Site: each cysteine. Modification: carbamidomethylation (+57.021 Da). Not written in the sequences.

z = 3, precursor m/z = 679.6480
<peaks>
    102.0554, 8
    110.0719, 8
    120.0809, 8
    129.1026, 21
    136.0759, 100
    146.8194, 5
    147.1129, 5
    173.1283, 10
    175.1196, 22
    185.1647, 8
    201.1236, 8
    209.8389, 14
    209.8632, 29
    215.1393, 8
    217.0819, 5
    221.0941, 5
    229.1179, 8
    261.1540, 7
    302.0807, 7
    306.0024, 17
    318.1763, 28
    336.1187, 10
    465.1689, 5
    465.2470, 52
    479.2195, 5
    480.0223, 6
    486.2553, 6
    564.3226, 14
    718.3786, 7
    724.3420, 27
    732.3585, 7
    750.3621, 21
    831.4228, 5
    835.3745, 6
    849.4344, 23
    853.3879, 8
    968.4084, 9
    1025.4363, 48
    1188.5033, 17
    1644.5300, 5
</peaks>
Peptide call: IEKDYTVYGDECVFGGGK
Probability correct: 99%
Other candidates: -
Formula: C90H133N21O31S
Precursor mass error: +1.2 ppm
Intensity explained: 75%
Cleavages seen: 12 of 17
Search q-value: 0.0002
Assignments:
147.11,y1
261.15,y3
318.18,y4
465.25,y5
564.32,y6
724.34,y7
853.39,y8
968.41,y9
1025.44,y10
1188.50,y11
486.26,b4
750.36,b6
849.43,b7
129.10,y1-H2O
835.37,y8-H2O
732.36,b6-H2O
831.42,b7-H2O
215.14,a2
173.13,internal-TV-CO
201.12,internal-TV
221.09,internal-YG
336.12,internal-YGD
102.06,Imm-E
120.08,Imm-F
136.08,Imm-Y

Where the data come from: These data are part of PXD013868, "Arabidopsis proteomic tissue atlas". The biological source of the sample is Arabidopsis thaliana. Recorded for this sample: strain: Columbia-0; genotype: wild type. Digested with trypsin. Precursors were fragmented using HCD; instrument: Q Exactive HF.